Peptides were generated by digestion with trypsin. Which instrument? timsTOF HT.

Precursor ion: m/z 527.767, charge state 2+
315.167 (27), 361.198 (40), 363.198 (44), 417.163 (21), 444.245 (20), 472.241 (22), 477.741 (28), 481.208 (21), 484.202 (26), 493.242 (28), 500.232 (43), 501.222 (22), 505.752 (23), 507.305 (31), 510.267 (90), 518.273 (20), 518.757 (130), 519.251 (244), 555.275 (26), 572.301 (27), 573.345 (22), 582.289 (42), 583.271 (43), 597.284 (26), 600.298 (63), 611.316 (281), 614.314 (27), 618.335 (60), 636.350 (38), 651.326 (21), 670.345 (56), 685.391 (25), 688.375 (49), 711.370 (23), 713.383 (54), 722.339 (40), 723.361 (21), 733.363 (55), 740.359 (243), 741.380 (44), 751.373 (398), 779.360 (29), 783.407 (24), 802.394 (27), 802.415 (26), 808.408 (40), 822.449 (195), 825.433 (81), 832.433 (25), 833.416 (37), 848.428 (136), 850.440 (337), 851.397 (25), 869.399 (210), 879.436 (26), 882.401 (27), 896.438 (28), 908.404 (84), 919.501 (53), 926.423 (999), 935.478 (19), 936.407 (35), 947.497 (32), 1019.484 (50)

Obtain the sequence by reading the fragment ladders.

The precursor is at m/z 527.767, its charge is 2+, and its neutral mass is 1053.519 Da.

Starting from water plus a proton (19.018), the y series reads from the C-terminus:
y(n) 363.198: +344.180 = a gap of unknown composition
y(n) 510.267: +147.069 = F
y(n) 611.316: +101.049 = T
y(n) 740.359: +129.043 = E
y(n) 869.399: +129.040 = E
y(n) 926.423: +57.024 = G
Beyond the last y ion, up to the whole peptide (MH+): 128.10 = K

Reading from the N-terminal end, the b series starts at a proton (1.007):
b(n) 315.167: +314.160 = a mass that would fit K + W
b(n) 779.360: +464.193 = a gap of unknown composition
Between the last b ion and the whole peptide (MH+ - H2O): 257.16 = a mass that would fit E + K, or R + T

b 779.360 plus y 363.198 differs from the neutral mass plus two protons by 87.02 = S

Combined: KGEETFS[257.16]. These steps give only the mass of each gap.

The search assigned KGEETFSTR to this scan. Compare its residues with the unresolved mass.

257.16: TR, 257.149 by calculation
Peptide mass: 1053.509 Da (calculated).

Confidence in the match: 99%
Assignments: 315.167 -> b3, 363.198 -> y3, 417.163 -> int(GEET), 493.242 -> y4-NH3, 510.267 -> y4, 518.757 -> p-H2O^2, 519.251 -> p-NH3^2, 611.316 -> y5, 740.359 -> y6, 779.360 -> b7, 851.397 -> y7-H2O, 869.399 -> y7, 908.404 -> y8-H2O, 926.423 -> y8